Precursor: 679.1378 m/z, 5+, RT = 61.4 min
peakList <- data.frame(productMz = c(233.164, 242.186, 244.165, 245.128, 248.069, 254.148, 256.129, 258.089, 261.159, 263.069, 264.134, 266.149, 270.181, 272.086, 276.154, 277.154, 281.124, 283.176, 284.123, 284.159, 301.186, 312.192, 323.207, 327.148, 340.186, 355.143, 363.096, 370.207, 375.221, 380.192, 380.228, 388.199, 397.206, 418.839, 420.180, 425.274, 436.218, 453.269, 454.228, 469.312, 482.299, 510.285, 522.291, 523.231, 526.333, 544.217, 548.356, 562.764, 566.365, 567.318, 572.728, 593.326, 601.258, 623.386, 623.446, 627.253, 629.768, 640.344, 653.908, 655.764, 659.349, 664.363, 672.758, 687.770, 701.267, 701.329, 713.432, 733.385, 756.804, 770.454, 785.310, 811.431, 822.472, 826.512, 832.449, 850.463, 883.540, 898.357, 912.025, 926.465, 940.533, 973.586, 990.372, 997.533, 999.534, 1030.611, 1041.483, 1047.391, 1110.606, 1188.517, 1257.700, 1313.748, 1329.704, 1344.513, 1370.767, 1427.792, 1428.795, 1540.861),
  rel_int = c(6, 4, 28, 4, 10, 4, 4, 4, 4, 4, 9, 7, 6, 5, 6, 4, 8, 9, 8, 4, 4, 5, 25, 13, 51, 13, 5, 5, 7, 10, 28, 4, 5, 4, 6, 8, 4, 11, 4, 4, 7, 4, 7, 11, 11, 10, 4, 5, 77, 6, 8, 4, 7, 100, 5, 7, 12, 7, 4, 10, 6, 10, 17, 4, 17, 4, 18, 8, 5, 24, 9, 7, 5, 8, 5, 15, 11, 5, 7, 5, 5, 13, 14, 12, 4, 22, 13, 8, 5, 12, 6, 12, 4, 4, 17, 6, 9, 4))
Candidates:
1. SC(cam)DKTHTC(cam)PPC(cam)PAPE(cam)LLGGPSVFLFPPKPK, 0.40
2. SC(cam)DKTHTC(cam)PPC(cam)PAPELLGGPSVFLFPPK(cam)PK, 0.15
Observed mass: 3390.653 Da
Fragment matches for the first candidate:
y5 566.365
y2 244.165
int(PPK) 323.207
y6 713.432
b11++ 672.758
y13 1370.767
b8 990.372
int(C(cam)PP) 355.143
y8 973.586
y12 1313.748
int(PPC(cam)PA) 523.231
b9++ 544.217
b2 248.069
y7 826.512
int(PAP) 266.149
y17++ 940.533
b3 363.096
int(PE(cam)L) 397.206
b13++ 756.804
b15++ 898.357
int(PSV) 284.159
y4 469.312
b11 1344.513

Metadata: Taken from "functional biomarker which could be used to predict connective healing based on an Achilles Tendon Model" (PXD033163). organism=Homo sapiens. Conditions of this sample: material: Achilles tendon biopsy; clinical group: acute Achilles tendon rupture; method: C18 nanoLC, Q Exactive HF, data-dependent HCD. The proteins had been digested by trypsin. MS/MS fragmentation: HCD.